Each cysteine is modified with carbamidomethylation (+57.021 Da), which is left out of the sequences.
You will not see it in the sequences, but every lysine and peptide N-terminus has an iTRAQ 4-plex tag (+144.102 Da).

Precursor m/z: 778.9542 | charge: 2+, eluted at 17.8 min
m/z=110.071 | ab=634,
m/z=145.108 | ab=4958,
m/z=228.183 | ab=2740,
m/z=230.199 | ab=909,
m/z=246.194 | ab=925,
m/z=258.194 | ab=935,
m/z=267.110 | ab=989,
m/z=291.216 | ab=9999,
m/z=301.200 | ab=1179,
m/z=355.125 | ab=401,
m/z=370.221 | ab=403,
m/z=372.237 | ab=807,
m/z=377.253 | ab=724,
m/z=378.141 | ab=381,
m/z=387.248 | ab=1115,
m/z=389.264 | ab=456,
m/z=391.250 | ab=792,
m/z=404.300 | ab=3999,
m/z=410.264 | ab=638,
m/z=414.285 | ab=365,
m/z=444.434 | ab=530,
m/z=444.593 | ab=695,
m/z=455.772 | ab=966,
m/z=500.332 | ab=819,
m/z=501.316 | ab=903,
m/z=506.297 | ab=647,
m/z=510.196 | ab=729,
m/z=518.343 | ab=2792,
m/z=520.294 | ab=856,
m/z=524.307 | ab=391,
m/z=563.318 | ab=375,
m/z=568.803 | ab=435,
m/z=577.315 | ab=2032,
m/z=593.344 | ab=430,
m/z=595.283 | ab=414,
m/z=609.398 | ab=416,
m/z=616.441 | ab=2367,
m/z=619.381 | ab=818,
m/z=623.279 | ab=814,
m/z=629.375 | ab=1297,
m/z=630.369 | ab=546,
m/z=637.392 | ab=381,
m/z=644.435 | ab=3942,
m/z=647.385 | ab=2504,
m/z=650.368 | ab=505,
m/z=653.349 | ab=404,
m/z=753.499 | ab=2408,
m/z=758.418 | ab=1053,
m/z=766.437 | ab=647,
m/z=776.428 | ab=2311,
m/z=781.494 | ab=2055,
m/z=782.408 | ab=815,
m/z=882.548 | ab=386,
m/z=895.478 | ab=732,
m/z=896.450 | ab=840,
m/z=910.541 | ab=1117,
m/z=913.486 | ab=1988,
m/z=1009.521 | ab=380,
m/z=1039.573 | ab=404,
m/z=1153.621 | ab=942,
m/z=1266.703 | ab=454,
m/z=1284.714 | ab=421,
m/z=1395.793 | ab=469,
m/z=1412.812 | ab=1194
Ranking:
1) LNKHEENLK: confident, 99%
Modified residues: only the fixed ones
Elemental formula: C60[13C]9H117N18[15N]3O19
Calculated monoisotopic mass: 1555.9048 Da
Matched intensity: 78%
Source protein: Large ribosomal subunit protein uL29 (RPL35, P42766)
Taxon: Homo sapiens
Neutral mass: 1555.894 Da
Ions assigned: [(110.071, "H immonium"), (145.108, "tag ion"), (230.199, "a1"), (258.194, "b1"), (267.110, "internal HE"), (291.216, "y1"), (372.237, "b2"), (387.248, "internal NK"), (391.250, "b4^2"), (404.300, "y2"), (410.264, "internal KH"), (455.772, "b5^2"), (500.332, "y3-H2O"), (501.316, "y3-NH3"), (510.196, "internal HEEN"), (518.343, "y3"), (520.294, "b6^2"), (524.307, "internal NKH"), (568.803, "b7-NH3^2"), (577.315, "b7^2"), (593.344, "y7^2"), (616.441, "a3"), (629.375, "y4-H2O"), (630.369, "y4-H2O iso1"), (644.435, "b3"), (647.385, "y4"), (650.368, "y8^2"), (653.349, "internal NKHE"), (753.499, "a4"), (758.418, "y5-H2O"), (776.428, "y5"), (781.494, "b4"), (882.548, "a5"), (895.478, "y6-H2O"), (910.541, "b5"), (913.486, "y6"), (1039.573, "b6"), (1153.621, "b7"), (1266.703, "b8")]

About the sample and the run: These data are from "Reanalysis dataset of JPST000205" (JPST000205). This sample is of Homo sapiens origin. iTRAQ 4-plex labelled peptides from HCT116 clones, SCX fractionation, reversed-phase LC-MS/MS on LTQ Orbitrap Velos with HCD (and CID) fragmentation. Recorded for this sample: strain: HCT116; material: cells; health: colorectal cancer; itraq mix: metastatic clone (116, 117) vs non-metastatic parent clone (114, 115). Protease used: trypsin. MS used: LTQ Orbitrap Velos.